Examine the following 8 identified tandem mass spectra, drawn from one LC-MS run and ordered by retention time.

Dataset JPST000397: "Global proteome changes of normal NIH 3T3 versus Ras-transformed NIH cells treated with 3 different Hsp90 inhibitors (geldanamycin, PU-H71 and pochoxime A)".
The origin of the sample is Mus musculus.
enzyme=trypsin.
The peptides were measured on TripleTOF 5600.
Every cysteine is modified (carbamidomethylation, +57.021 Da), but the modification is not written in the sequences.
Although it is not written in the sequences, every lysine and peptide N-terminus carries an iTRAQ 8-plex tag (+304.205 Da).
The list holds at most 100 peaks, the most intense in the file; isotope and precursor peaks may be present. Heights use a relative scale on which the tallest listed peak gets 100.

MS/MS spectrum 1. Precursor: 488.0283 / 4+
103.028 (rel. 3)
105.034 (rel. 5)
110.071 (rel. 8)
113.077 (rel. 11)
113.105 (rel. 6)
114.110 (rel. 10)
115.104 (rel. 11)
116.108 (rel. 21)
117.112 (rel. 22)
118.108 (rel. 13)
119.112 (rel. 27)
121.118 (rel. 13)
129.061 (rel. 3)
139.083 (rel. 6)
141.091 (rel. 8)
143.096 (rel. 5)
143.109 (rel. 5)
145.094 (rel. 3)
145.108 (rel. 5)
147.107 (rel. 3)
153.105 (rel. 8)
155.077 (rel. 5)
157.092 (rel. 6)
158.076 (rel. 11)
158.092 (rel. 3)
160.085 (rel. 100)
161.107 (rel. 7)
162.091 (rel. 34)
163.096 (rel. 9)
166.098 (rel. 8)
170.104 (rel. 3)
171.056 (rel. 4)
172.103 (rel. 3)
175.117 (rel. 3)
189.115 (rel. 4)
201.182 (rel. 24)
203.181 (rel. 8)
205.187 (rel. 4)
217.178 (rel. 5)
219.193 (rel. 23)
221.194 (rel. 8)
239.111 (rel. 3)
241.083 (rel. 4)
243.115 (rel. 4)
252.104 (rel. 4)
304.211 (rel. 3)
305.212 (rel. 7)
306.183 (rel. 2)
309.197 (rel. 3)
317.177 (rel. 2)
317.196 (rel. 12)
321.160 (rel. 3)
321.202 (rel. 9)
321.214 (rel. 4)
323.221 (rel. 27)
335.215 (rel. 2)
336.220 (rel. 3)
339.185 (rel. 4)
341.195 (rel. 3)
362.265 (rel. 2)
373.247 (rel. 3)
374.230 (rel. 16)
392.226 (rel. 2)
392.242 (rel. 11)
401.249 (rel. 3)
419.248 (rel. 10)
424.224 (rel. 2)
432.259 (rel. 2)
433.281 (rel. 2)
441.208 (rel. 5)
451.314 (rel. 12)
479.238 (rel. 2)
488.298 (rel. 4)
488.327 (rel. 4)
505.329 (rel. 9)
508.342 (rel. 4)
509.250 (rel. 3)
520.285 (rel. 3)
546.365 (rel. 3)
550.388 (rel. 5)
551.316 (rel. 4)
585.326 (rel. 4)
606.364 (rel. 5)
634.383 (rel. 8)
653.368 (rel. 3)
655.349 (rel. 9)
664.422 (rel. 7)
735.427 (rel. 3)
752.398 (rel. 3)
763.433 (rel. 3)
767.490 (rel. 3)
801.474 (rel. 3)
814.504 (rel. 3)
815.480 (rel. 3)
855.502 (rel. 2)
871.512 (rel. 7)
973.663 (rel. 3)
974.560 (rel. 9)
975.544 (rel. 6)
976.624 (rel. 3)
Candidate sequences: {"SLEEQGVTHNVK": "fairly confident"}
Precursor error: +0.1 ppm | Intensity explained: 27%
Explained peaks: immonium H at 110.07, reporter ion at 113.11, reporter ion at 114.11, reporter ion at 115.10, reporter ion at 116.11, reporter ion at 117.11, reporter ion at 118.11, reporter ion at 119.11, reporter ion at 121.12, whole tag at 305.21, b1 at 392.24, y4^2 at 401.25, y1 at 451.31, b2 at 505.33, y2 at 550.39, y8-17^2 at 585.33, a3 at 606.36, b3 at 634.38, y3 at 664.42, y4 at 801.47

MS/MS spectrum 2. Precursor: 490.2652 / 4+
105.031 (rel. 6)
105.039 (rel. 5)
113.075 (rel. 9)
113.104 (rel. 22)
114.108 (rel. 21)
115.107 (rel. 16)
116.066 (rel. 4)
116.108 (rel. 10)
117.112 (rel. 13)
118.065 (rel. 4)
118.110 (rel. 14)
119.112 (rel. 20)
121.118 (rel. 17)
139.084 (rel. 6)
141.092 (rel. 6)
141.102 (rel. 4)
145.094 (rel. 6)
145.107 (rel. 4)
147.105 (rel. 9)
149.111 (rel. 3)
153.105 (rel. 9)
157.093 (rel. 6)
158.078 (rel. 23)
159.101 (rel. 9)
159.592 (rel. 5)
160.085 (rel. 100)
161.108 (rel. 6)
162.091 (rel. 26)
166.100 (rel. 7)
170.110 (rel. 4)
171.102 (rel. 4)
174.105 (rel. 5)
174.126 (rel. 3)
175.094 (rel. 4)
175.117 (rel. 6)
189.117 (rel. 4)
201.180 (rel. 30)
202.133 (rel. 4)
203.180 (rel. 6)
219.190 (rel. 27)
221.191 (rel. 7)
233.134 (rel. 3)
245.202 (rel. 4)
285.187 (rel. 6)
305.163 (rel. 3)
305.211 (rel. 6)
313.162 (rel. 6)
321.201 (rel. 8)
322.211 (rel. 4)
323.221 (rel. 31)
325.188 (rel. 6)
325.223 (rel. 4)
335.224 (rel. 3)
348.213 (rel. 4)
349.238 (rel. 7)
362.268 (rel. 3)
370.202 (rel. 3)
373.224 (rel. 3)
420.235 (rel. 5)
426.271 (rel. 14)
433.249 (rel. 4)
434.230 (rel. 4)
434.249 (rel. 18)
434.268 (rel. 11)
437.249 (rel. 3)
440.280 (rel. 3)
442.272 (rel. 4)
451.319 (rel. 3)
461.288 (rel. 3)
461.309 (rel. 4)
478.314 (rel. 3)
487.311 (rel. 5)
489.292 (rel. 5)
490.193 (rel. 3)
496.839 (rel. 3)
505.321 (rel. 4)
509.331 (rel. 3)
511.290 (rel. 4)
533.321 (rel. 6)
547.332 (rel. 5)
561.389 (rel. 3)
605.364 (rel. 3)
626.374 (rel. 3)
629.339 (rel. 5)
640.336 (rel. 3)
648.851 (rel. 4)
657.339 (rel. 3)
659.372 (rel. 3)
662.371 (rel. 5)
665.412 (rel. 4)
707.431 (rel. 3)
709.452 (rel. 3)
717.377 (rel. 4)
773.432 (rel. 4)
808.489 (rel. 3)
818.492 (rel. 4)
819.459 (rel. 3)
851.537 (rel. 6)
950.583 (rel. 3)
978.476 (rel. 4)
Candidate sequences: {"EVENSEDPKFR": "fairly confident"}
Precursor error: -2.5 ppm | Intensity explained: 26%
Explained peaks: reporter ion at 113.10, reporter ion at 114.11, reporter ion at 115.11, reporter ion at 116.11, reporter ion at 117.11, reporter ion at 118.11, reporter ion at 119.11, reporter ion at 121.12, y1 at 175.12, y2-17 at 305.16, whole tag at 305.21, y4^2 at 426.27, b1 at 434.25, a2 at 505.32, b2 at 533.32, y8-17^2 at 640.34, y8^2 at 648.85, b3 at 662.37, y4 at 851.54

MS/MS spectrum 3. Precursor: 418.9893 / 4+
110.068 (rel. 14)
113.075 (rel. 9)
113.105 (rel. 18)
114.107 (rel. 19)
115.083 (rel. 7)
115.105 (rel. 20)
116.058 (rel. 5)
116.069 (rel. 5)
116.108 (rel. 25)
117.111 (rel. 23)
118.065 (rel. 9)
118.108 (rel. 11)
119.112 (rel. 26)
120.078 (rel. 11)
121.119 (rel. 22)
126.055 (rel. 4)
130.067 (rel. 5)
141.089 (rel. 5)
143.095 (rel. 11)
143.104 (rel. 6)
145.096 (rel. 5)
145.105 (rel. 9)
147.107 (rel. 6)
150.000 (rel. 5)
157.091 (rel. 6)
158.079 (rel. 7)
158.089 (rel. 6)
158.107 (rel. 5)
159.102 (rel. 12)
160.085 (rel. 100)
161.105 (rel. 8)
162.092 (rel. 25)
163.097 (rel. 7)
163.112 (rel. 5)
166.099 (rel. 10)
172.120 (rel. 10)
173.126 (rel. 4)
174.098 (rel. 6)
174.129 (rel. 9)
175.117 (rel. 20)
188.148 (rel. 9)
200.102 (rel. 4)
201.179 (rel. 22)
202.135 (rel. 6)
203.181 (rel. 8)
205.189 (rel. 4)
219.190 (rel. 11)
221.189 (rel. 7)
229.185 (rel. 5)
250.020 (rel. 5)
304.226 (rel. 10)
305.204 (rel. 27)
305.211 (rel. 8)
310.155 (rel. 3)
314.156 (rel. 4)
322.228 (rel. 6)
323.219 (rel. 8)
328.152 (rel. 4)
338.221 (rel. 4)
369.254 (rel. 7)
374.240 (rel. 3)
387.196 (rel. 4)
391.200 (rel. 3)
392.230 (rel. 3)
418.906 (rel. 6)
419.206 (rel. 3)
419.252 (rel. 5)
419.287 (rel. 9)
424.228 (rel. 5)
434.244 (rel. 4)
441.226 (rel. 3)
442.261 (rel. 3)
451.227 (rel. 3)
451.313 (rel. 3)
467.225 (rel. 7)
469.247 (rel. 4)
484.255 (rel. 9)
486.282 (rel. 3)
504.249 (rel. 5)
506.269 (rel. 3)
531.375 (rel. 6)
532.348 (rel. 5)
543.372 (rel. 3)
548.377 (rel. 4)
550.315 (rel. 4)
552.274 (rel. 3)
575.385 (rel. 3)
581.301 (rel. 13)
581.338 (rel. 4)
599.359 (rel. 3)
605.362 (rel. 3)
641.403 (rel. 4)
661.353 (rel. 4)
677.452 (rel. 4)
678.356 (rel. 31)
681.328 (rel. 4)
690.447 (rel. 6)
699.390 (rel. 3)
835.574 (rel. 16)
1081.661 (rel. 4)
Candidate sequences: {"LLAQQHPPPPDR": "fairly confident"}
Precursor error: -4.9 ppm | Intensity explained: 31%
Explained peaks: immonium H at 110.07, reporter ion at 113.11, reporter ion at 114.11, reporter ion at 115.11, reporter ion at 116.11, reporter ion at 117.11, reporter ion at 118.11, reporter ion at 119.11, reporter ion at 121.12, y1-17 at 158.09, y1 at 175.12, whole tag at 305.21, y3 at 387.20, y4-17 at 467.23, y4 at 484.26, b2 at 531.38, y5 at 581.30, y6 at 678.36

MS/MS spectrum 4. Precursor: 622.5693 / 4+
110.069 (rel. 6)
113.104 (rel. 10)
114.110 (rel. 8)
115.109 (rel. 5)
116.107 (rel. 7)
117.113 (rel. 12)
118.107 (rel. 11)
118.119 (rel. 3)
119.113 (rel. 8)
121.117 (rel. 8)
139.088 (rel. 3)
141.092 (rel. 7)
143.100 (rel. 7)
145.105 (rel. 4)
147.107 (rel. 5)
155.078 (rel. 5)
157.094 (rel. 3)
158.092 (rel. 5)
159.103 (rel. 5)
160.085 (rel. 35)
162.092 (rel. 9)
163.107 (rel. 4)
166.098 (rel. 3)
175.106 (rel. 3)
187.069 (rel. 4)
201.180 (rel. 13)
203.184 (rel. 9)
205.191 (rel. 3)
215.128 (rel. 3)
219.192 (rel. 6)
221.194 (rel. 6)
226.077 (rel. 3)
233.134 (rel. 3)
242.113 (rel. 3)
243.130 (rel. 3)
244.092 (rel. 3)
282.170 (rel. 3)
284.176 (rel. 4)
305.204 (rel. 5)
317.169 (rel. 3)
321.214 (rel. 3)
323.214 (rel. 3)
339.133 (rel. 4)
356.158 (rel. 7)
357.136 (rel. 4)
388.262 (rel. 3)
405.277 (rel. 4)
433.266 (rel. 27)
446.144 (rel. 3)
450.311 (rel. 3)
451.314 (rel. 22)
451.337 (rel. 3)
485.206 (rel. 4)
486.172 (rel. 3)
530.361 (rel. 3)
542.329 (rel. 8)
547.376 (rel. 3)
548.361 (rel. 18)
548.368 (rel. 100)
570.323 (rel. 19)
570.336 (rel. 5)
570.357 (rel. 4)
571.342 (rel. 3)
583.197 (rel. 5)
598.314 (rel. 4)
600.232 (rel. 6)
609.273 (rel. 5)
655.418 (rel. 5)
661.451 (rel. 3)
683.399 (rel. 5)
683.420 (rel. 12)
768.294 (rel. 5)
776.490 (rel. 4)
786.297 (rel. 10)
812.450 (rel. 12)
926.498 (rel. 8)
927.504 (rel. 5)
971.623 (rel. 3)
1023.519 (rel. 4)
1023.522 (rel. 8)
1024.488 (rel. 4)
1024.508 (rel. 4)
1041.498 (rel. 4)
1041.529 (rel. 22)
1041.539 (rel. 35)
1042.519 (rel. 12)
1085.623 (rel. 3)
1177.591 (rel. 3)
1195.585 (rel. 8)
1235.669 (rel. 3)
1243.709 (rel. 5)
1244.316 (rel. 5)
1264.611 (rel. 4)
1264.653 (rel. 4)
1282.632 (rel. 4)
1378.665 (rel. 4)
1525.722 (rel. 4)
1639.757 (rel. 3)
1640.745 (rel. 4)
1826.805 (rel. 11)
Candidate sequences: {"QHLENDPGSNEDADIPK": "confident"}
Precursor error: -0.7 ppm | Intensity explained: 52%
Explained peaks: immonium H at 110.07, reporter ion at 113.10, reporter ion at 114.11, reporter ion at 115.11, reporter ion at 116.11, reporter ion at 117.11, reporter ion at 118.11, reporter ion at 118.12, reporter ion at 119.11, reporter ion at 121.12, int. DA at 187.07, int. PGS at 242.11, int. EN at 244.09, int. PGSN at 356.16, a1 at 405.28, b1 at 433.27, y1 at 451.31, y2-18 at 530.36, a2 at 542.33, y2 at 548.37, b2 at 570.34, b2 isotope at 571.34, b8^2 at 598.31, a3 at 655.42, y3 at 661.45, b3 at 683.42, y4 at 776.49, b4 at 812.45, b5 at 926.50, b5 isotope at 927.50, b6-18 at 1023.52, b6-17 at 1024.51, b6 at 1041.53, b8-18 at 1177.59, b8 at 1195.59, b9-18 at 1264.61, b9 at 1282.63, b10-18 at 1378.67, b11 at 1525.72, b12 at 1640.75, b14 at 1826.81

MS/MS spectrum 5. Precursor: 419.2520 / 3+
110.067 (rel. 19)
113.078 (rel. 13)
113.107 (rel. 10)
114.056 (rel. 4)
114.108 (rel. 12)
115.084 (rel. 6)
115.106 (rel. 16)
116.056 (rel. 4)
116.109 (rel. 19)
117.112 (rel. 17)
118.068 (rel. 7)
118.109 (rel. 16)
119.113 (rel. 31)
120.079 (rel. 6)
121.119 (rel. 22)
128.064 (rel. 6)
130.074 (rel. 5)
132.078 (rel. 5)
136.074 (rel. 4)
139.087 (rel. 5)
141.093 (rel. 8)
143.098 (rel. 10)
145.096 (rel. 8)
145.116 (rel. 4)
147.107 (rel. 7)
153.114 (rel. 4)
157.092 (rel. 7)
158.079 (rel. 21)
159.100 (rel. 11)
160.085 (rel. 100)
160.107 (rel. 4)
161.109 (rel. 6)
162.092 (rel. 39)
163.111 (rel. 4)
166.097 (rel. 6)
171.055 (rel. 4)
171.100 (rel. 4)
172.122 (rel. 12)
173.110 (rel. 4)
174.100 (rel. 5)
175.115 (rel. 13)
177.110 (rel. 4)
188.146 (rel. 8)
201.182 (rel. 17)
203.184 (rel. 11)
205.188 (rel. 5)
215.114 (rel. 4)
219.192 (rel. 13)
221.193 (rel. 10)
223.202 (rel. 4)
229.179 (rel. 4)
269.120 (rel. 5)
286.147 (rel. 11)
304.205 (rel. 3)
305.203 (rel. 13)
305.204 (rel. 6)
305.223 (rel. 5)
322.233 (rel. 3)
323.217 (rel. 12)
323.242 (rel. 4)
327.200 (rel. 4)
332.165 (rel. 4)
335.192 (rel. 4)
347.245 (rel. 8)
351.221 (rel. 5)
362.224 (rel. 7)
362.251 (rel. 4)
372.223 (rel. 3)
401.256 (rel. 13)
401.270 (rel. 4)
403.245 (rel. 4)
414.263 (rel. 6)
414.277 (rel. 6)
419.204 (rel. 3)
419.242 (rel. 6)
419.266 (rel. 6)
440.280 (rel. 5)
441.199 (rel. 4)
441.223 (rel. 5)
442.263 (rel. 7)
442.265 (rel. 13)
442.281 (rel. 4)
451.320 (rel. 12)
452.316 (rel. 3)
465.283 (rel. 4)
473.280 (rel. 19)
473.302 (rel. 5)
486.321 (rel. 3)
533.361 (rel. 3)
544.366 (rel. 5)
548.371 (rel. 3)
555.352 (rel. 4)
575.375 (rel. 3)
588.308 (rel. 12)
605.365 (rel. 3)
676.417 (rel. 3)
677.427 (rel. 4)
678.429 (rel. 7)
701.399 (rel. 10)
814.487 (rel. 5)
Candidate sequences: {"HLLDGIQR": "fairly confident"}
Precursor error: -0.8 ppm | Intensity explained: 27%
Explained peaks: reporter ion at 113.11, reporter ion at 114.11, reporter ion at 115.11, reporter ion at 116.11, reporter ion at 117.11, reporter ion at 118.11, reporter ion at 119.11, reporter ion at 121.12, y1 at 175.12, y2-17 at 286.15, a1 at 414.28, b1 at 442.27, y4 at 473.28, b2 at 555.35, y5 at 588.31, y6 at 701.40, y7 at 814.49

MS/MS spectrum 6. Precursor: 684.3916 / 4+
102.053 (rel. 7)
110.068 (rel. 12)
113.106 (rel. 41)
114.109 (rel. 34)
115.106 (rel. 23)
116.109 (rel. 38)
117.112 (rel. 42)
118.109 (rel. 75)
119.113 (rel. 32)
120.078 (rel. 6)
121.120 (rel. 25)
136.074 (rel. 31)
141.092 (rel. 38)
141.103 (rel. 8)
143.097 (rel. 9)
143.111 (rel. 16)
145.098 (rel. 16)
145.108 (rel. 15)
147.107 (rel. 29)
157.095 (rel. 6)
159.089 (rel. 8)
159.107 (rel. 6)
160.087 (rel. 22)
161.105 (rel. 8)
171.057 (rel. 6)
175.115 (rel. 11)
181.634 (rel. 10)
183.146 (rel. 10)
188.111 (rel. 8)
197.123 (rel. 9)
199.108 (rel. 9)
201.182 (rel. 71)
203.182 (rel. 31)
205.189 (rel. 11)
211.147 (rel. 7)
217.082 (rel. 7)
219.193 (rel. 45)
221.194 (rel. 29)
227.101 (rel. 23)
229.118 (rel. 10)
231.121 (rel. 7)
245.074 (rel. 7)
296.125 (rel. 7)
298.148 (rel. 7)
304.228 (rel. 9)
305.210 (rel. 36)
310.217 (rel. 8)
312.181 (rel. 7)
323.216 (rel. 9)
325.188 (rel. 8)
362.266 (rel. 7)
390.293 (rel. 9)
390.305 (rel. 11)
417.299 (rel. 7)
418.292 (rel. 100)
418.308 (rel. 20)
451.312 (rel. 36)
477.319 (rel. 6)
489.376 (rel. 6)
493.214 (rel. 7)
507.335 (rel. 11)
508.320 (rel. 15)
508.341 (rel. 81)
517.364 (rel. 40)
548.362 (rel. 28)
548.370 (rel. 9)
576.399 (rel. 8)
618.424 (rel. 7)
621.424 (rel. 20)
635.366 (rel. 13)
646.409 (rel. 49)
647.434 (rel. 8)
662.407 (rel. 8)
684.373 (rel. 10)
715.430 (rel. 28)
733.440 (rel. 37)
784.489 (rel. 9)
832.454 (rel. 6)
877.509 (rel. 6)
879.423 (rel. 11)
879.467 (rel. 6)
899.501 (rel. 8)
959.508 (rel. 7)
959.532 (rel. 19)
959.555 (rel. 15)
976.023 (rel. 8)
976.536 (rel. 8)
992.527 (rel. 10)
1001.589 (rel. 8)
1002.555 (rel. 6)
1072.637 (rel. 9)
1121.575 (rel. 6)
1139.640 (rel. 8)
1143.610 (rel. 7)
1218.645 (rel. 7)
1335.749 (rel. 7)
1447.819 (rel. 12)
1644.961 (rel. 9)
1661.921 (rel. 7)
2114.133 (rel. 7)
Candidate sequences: {"IVESPELSKDEDYLGK": "fairly confident"}
Precursor error: +6.2 ppm | Intensity explained: 50%
Explained peaks: reporter ion at 113.11, reporter ion at 114.11, reporter ion at 115.11, reporter ion at 116.11, reporter ion at 117.11, reporter ion at 118.11, reporter ion at 119.11, reporter ion at 121.12, immonium Y at 136.07, whole tag at 305.21, a1 at 390.31, b1 at 418.29, y1 at 451.31, a2 at 489.38, y2 at 508.34, b2 at 517.36, a3 at 618.42, y3 at 621.42, int. SKD at 635.37, b3 at 646.41, b4-18 at 715.43, b4 at 733.44, y4 at 784.49, y5 at 899.50, b6 at 959.53, b12^2 at 976.02, y12-18^2 at 992.53, b7 at 1072.64, b13 at 2114.13

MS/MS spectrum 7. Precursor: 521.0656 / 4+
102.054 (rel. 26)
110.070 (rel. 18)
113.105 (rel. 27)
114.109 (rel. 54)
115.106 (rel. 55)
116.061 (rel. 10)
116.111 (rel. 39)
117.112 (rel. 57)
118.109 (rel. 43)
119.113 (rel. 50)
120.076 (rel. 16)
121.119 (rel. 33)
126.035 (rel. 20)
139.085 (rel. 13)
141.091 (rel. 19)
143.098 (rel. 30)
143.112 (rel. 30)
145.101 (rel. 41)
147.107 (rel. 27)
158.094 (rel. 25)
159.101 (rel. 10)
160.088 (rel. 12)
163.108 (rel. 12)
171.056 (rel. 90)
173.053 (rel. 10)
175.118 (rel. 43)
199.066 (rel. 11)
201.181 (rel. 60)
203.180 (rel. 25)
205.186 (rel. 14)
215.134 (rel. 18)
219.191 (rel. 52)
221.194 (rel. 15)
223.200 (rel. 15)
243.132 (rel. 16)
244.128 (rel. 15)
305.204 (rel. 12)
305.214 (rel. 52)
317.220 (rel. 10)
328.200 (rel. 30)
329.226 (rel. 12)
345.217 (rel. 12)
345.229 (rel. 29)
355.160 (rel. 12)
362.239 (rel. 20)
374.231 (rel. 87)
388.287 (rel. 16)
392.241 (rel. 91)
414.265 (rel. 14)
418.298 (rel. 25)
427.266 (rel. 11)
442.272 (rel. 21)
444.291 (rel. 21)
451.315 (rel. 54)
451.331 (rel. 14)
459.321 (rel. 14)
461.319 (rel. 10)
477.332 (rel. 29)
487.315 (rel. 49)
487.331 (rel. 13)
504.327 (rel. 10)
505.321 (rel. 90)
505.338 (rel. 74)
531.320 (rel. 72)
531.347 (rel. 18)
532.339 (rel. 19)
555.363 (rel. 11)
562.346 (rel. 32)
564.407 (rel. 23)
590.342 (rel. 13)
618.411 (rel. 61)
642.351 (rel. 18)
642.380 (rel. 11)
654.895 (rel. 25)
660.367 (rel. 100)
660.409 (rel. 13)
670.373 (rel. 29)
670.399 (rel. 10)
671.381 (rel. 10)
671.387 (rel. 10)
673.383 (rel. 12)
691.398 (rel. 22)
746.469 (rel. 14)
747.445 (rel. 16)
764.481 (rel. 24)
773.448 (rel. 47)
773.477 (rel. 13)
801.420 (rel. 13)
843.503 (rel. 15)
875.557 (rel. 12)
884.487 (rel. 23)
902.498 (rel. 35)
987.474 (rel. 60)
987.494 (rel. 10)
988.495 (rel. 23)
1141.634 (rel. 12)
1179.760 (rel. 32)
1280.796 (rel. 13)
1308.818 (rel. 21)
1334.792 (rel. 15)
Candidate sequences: {"SLLEKELESVGIR": "confident"}
Precursor error: -1.0 ppm | Intensity explained: 46%
Explained peaks: immonium E at 102.05, reporter ion at 113.11, reporter ion at 114.11, reporter ion at 115.11, reporter ion at 116.11, reporter ion at 117.11, reporter ion at 118.11, reporter ion at 119.11, reporter ion at 121.12, y1-17 at 158.09, y1 at 175.12, int. SVG at 244.13, y3-17 at 328.20, y3 at 345.23, b1 at 392.24, y4-17 at 427.27, y4 at 444.29, a2 at 477.33, b2-18 at 487.32, b2 at 505.32, y5 at 531.32, b3 at 618.41, y6-18 at 642.35, b6^2 at 654.90, y6 at 660.37, b4 at 747.45, y7 at 773.45, y8-18 at 884.49, y8 at 902.50, b5 at 1179.76, a6 at 1280.80, b6 at 1308.82, y9 at 1334.79

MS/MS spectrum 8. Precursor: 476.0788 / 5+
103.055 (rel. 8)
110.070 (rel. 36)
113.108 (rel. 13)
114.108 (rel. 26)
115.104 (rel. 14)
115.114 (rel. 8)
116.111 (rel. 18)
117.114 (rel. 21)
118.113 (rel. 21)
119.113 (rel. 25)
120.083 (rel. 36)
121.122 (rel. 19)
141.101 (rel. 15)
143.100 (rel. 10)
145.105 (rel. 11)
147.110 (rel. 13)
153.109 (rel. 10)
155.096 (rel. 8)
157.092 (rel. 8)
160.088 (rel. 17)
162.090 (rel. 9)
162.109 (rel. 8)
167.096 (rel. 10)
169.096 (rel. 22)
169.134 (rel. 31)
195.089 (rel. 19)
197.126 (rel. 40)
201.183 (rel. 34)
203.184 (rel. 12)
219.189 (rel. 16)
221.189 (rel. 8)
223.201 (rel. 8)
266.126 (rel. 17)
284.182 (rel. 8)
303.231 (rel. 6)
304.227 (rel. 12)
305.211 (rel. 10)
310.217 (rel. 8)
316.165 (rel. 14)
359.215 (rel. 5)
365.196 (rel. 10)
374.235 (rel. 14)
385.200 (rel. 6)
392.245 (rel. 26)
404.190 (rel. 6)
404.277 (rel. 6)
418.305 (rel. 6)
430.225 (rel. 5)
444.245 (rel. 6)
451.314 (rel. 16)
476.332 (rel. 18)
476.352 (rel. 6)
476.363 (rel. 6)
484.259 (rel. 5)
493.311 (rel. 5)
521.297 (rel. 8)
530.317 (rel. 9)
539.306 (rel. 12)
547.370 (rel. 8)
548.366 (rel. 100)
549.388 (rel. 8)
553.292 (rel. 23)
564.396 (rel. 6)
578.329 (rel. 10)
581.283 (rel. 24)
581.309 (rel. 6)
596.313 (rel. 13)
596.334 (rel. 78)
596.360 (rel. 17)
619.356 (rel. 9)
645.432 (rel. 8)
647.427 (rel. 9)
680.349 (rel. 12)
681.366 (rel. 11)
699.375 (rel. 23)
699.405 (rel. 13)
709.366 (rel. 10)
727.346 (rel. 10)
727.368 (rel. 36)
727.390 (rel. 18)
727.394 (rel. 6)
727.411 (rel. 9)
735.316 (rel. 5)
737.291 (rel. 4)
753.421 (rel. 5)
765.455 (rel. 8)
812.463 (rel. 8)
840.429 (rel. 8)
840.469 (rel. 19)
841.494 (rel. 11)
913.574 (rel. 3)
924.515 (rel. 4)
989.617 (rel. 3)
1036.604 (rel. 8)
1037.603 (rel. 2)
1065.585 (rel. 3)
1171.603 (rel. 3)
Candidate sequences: {"SFGMIPVLPAFAGHVPK": "confident"}
Precursor error: -3.1 ppm | Intensity explained: 43%
Explained peaks: immonium H at 110.07, reporter ion at 113.11, reporter ion at 114.11, reporter ion at 115.10, reporter ion at 115.11, reporter ion at 116.11, reporter ion at 117.11, reporter ion at 118.11, reporter ion at 119.11, reporter ion at 121.12, whole tag at 305.21, int. PAF at 316.17, b1 at 392.25, y1 at 451.31, b2-18 at 521.30, y7^2 at 530.32, b2 at 539.31, y2 at 548.37, b3-18 at 578.33, b3 at 596.33, y3 at 647.43, a4 at 699.38, b4-18 at 709.37, b4 at 727.37, a5 at 812.46, b5 at 840.47